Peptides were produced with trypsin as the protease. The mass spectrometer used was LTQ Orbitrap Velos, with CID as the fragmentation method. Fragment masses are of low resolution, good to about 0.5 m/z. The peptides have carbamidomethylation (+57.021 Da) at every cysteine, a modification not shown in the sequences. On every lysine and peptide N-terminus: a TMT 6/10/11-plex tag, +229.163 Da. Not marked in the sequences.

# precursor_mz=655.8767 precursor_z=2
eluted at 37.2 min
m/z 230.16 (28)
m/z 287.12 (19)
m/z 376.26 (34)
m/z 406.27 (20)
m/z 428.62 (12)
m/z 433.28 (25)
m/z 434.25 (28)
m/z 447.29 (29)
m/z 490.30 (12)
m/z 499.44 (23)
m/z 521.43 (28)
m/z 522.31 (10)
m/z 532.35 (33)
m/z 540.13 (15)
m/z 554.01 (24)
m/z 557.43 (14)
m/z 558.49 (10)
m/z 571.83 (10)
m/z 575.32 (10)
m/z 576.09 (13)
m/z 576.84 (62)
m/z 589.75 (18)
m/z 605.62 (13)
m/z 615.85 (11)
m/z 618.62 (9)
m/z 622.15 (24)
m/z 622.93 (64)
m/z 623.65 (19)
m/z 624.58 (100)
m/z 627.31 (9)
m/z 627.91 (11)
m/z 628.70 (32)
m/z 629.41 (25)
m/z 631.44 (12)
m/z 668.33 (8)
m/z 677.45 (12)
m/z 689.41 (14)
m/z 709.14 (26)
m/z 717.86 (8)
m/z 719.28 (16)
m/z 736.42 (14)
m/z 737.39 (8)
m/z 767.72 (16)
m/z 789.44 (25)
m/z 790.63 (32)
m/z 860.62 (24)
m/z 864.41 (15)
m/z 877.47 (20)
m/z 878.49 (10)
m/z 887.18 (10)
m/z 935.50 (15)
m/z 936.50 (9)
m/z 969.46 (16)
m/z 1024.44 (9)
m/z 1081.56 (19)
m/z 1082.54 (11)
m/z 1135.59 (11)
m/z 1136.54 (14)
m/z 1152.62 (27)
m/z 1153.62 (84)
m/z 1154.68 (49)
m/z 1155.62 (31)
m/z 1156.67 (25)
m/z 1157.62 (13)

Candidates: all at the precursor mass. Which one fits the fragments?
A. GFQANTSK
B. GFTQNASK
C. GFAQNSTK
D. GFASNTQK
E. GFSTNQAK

Final answer: E, GFSTNQAK. Matched b and y ions per candidate: 6 for A, 6 for B, 6 for C, 8 for D and 14 for E.

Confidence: 0.99
Fragment assignments:
376.26: y1
447.29: y2
575.32: y3
689.41: y4
790.63: y5
877.47: y6
1024.44: y7
287.12: b1
434.25: b2
521.43: b3
736.42: b5
864.41: b6
935.50: b7
557.43: y3-H2O
406.27: a2
522.31: b3 isotope
737.39: b5 isotope
878.49: y6 isotope
936.50: b7 isotope